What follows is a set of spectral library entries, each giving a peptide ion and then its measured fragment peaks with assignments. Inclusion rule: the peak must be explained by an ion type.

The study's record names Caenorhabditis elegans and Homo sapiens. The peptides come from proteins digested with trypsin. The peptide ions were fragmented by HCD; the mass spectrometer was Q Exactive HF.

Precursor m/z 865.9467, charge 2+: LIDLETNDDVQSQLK
ion 129.10: 27 y1-H2O
ion 130.09: 17 y1-NH3
ion 147.11: 29 y1
ion 199.18: 100 a2
ion 200.14: 19 int(VQ-CO)
ion 201.12: 43 int(ID-CO)
ion 215.14: 10 int(LE-CO)
ion 216.10: 9 int(TN)
ion 227.18: 36 b2
ion 228.13: 10 int(VQ)
ion 229.12: 33 int(ID)
ion 242.15: 8 int(QL)
ion 243.13: 12 int(LE)
ion 260.20: 15 y2
ion 329.18: 6 int(SQL)
ion 342.20: 90 b3
ion 358.16: 21 int(DLE)
ion 388.26: 6 y3
ion 427.29: 9 a4
ion 455.29: 8 b4
ion 471.25: 11 int(IDLE)
ion 475.29: 39 y4
ion 586.32: 9 y5-NH3
ion 603.35: 24 y5
ion 702.41: 14 y6
ion 817.44: 16 y7
ion 932.47: 18 y8
ion 1029.46: 6 b9
ion 1046.52: 24 y9
ion 1147.56: 45 y10
ion 1258.59: 9 y11-H2O
ion 1276.61: 30 y11
ion 1389.69: 9 y12
ion 1487.68: 7 y13-NH3
ion 1504.71: 30 y13
Probability: 0.99

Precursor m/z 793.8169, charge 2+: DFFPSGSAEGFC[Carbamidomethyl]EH
ion 110.07: 22 immonium H
ion 120.08: 100 immonium F
ion 133.04: 23 immonium C(cam)
ion 156.08: 30 y1
ion 157.10: 12 int(PS-CO)
ion 185.09: 17 int(PS)
ion 235.11: 91 a2
ion 242.11: 6 int(PSG)
ion 263.10: 66 b2
ion 267.11: 7 y2-H2O
ion 285.12: 10 y2
ion 445.15: 13 y3
ion 589.23: 30 y11++
ion 649.24: 25 y5
ion 778.27: 16 y6
ion 849.32: 8 y7
ion 993.37: 16 y9
ion 1080.40: 23 y10
ion 1177.46: 34 y11
Probability: 0.99

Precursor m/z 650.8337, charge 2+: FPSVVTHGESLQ
ion 101.07: 14 immonium Q
ion 102.06: 9 immonium E
ion 110.07: 41 immonium H
ion 120.08: 76 immonium F
ion 130.05: 58 y1-NH3
ion 147.08: 100 y1
ion 157.10: 12 int(PS-CO)
ion 167.08: 9 int(PS-H2O)
ion 185.09: 22 int(PS)
ion 217.13: 42 a2
ion 245.13: 26 b2
ion 260.16: 16 y2
ion 266.15: 8 int(PSV-H2O)
ion 284.16: 12 int(PSV)
ion 314.15: 13 b3-H2O
ion 332.16: 8 b3
ion 413.22: 7 b8++
ion 512.25: 16 b10-H2O++
ion 521.26: 14 b10++
ion 577.30: 10 y11++
ion 670.31: 14 y6
ion 771.36: 7 y7
ion 870.43: 14 y8
ion 954.46: 9 b9
ion 1023.49: 9 b10-H2O
ion 1041.50: 8 b10
ion 1056.53: 25 y10
Probability: 0.99

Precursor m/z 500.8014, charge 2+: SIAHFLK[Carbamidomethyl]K
ion 84.08: 65 immonium K-NH3
ion 86.10: 100 immonium L/I
ion 110.07: 56 immonium H
ion 120.08: 19 immonium F
ion 129.10: 71 y1-H2O
ion 130.09: 44 y1-NH3
ion 147.11: 71 y1
ion 173.13: 80 a2
ion 183.11: 12 b2-H2O
ion 201.12: 37 b2
ion 244.17: 11 a3
ion 332.23: 12 y2
ion 356.17: 12 int(AHF)
ion 365.22: 18 y5++
ion 400.74: 14 y6++
ion 445.31: 8 y3
ion 592.38: 13 y4
ion 800.48: 9 y6
Probability: 0.90

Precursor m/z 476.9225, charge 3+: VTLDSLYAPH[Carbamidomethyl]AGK
ion 110.07: 47 immonium H
ion 129.10: 24 y1-H2O
ion 130.09: 21 y1-NH3
ion 136.08: 74 immonium Y
ion 138.09: 13 y3++
ion 147.11: 32 y1
ion 173.13: 100 a2
ion 183.11: 38 b2-H2O
ion 187.11: 8 y2-NH3
ion 187.14: 76 int(TL-CO)
ion 197.13: 16 int(TL-H2O)
ion 201.12: 82 b2
ion 203.07: 17 int(DS)
ion 204.13: 8 y2
ion 215.14: 29 int(TL)
ion 229.12: 35 int(LD)
ion 266.12: 12 int(H[Carbamidomethyl]A)
ion 275.17: 8 y3
ion 283.66: 10 y5++
ion 292.14: 43 int(PH[Carbamidomethyl])
ion 296.20: 8 b3-H2O
ion 298.14: 36 int(LDS-H2O)
ion 316.15: 32 int(LDS)
ion 330.17: 14 int(TLD)
ion 363.18: 15 int(APH[Carbamidomethyl])
ion 400.71: 7 y7++
ion 469.25: 30 y4
ion 566.31: 100 y5
ion 637.34: 49 y6
ion 800.41: 55 y7
ion 913.49: 9 y8
ion 1000.52: 11 y9
ion 1115.55: 13 y10
Probability: 0.90